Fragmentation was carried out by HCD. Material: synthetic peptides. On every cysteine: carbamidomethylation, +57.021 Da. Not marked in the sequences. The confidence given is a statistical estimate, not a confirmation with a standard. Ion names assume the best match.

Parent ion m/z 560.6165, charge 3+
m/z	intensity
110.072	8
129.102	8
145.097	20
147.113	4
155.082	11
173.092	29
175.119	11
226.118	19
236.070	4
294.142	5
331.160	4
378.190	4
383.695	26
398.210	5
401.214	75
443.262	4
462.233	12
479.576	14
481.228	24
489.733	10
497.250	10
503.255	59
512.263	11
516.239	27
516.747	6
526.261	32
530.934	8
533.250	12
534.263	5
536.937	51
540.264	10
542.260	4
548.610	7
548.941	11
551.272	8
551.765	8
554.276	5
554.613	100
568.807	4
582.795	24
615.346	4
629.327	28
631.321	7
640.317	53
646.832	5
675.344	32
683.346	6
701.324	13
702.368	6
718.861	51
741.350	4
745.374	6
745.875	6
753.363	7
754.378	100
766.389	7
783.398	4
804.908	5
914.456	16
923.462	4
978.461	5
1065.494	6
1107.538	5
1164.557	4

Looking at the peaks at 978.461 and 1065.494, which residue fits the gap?
Between the peaks lies a gap of 87.033, matching serine (S), for which the residue mass is 87.032.

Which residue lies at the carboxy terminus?
Arginine [R].

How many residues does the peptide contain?
Its length is 16 residues.

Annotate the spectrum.
y1 +R at 175.12 | y3 +PE at 401.21 | y4 +D at 516.24 | y5 +L at 629.33 | y6 +H at 766.39 | y6++ at 383.70 | y8 +PD at 978.46 | y8++ at 489.73 | y9 +S at 1065.49 | y9++ at 533.25 | y10 +V at 1164.56 | y11++ +K at 646.83 | y12++ +G at 675.34 | y13++ +S at 718.86 | y13+++ at 479.58 | y14++ +A at 754.38 | y14+++ at 503.26 | y15++ +T at 804.91 | y15+++ at 536.94 | b2 +AT at 173.09 | b4 +AS at 331.16 | b7 +GKV at 615.35 | b10 +SPD at 914.46 | b11++ +H at 526.26 | b13++ +LD at 640.32 | b15++ +PE at 753.36 | y14-H2O++ at 745.37 | b2-H2O at 155.08 | b3-H2O at 226.12 | a2 at 145.10 | precursor-H2O+++ at 554.61 | imm. H at 110.07 | y14-H2O++ iso1 at 745.88

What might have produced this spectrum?
ATASGKVSPDHLDPER (99%)